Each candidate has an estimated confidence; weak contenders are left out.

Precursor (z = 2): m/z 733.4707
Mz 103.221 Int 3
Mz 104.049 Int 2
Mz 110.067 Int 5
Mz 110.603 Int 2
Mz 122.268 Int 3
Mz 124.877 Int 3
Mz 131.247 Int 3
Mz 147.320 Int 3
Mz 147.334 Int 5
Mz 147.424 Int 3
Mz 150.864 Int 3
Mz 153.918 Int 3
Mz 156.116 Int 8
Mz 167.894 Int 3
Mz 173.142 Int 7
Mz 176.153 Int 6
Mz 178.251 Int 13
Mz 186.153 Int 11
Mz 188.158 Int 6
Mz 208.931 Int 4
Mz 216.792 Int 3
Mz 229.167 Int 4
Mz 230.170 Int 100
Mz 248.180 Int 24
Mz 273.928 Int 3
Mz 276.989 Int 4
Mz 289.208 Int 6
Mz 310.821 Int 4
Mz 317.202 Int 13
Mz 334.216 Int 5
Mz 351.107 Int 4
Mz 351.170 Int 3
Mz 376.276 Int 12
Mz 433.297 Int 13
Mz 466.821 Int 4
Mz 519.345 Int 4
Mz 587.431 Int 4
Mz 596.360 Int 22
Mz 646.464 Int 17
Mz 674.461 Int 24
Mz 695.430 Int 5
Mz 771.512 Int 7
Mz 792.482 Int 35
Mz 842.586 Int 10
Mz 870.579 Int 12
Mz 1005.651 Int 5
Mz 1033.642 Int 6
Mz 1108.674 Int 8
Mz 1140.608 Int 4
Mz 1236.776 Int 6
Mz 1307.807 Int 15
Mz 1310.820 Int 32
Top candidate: (+229.16)-SK(+229.16)PVYGK(+229.16)
How sure: 99%
Chemical formula: C60[13C]12H119N12[15N]3O16; Monoisotopic mass: 1464.9273 Da; Mass error: -0.3 ppm; Explained intensity: 56%; Bonds covered: 6 of 6; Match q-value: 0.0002; Organism: Homo sapiens; Order not shown by the fragments: none
Annotated peaks: 376.276 = y1 | 433.297 = y2 | 596.360 = y3 | 695.430 = y4 | 792.482 = y5 | 317.202 = b1 | 674.461 = b2 | 771.512 = b3 | 870.579 = b4 | 1033.642 = b5 | 289.208 = a1 | 646.464 = a2 | 842.586 = a4 | 1005.651 = a5 | 230.170 = whole tag

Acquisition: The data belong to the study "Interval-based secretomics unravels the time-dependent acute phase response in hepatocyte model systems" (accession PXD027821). The sample material stems from Homo sapiens. The study measures time-resolved protein secretion of the hepatocyte cell lines HepG2 and HepaRG after acute-phase stimulation with IL1b or IL6, using short serum-free collection windows over several days. It also tests ADAM and matrix metalloprotease inhibitors, such as TAPI-0, for their effect on cell surface shedding. Samples were multiplexed with TMT labels. Sample details: material: secretome (cell culture supernatant). enzyme=trypsin. These spectra were measured on Q Exactive.